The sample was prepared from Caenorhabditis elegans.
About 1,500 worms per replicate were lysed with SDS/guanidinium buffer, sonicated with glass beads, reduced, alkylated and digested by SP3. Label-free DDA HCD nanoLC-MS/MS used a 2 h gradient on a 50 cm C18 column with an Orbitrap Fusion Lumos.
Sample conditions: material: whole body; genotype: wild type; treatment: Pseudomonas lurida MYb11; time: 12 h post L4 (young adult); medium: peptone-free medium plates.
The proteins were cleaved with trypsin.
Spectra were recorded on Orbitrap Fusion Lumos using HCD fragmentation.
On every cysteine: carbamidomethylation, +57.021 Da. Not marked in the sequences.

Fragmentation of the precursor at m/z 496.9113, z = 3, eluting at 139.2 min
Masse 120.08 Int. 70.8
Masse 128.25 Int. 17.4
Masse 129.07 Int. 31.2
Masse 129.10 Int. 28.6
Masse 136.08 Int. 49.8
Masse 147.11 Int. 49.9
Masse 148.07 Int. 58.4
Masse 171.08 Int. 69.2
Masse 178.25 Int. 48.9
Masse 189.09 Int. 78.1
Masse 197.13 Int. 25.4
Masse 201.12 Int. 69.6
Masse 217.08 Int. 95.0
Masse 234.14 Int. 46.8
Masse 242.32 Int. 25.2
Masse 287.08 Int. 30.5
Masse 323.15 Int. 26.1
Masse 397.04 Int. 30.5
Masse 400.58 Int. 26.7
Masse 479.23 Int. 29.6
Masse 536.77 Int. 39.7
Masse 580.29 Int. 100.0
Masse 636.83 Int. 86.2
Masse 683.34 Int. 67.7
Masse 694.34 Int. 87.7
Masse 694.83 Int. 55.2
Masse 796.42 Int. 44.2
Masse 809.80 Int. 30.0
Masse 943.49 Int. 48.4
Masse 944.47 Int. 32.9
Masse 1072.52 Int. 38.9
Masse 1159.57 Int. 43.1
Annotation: 147.11 = y1 +K, 234.14 = y2 +S, 683.34 = y6, 796.42 = y7 +L, 943.49 = y8 +F, 1072.52 = y9 +E, 536.77 = y9^2, 1159.57 = y10 +S, 580.29 = y10^2, 636.83 = y11^2 +L, 694.34 = y12^2 +D, 217.08 = b2 +TD, 129.10 = y1-H2O, 189.09 = a2, 201.12 = LS internal, 120.08 = immonium F
Match: TDLSEFLGQELSK and a sodium ion in place of a proton (+21.982 Da), position not fixed by the fragments
Confidence: 90%
Organism: Caenorhabditis elegans